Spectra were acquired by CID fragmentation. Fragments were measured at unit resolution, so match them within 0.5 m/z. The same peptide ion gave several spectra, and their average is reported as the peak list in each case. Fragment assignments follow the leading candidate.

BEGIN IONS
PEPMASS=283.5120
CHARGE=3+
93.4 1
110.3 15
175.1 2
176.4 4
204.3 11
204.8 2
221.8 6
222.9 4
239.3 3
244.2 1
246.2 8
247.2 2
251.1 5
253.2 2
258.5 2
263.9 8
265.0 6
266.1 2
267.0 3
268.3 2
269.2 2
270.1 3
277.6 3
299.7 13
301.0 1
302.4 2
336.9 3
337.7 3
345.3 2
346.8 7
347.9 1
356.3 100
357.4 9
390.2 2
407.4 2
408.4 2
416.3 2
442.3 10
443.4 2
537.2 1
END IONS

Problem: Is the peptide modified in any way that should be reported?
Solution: Nope.

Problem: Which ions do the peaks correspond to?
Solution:
175.1,y1
204.3,b3^2
221.8,y4^2
246.2,y2
251.1,b2
299.7,y5^2
337.7,b6^2
345.3,y3
356.3,y6^2
390.2,b3-NH3
442.3,y4
443.4,y4 iso1

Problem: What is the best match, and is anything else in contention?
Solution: HLRPVAR
Est. probability: 0.99